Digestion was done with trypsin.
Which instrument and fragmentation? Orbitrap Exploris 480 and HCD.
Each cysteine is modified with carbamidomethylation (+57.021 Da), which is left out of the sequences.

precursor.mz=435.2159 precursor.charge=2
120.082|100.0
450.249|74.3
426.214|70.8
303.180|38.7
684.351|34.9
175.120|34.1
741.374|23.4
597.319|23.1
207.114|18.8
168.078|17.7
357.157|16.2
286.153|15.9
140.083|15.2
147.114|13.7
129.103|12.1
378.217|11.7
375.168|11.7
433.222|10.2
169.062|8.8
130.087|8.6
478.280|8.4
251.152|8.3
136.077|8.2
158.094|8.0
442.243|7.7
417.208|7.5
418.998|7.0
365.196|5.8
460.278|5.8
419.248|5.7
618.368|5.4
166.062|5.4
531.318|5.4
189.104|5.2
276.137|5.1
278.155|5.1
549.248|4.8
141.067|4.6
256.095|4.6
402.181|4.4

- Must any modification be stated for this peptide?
  No, nothing to report.

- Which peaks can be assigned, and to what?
  175.120 [y1], 303.180 [y2], 450.249 [y3], 597.319 [y4], 684.351 [y5], 741.374 [y6], 286.153 [y2-NH3], 433.222 [y3-NH3], 168.078 [b2-H2O], 169.062 [b2-NH3], 256.095 [b3-NH3], 402.181 [b4-H2O], 549.248 [b5-H2O], 158.094 [a2], 426.214 [prec-H2O++], 276.137 [internal-FQ], 120.082 [F immonium]

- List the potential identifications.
  #1 QGSFFQR [firm, 99%]

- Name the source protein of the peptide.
  Eukaryotic translation initiation factor 3 subunit C (LOC113503061, A0A7E5WK01), residues 840 to 846.

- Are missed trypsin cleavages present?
  No.

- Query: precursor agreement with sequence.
  The expected m/z is 435.2169, making the error -2.2 ppm.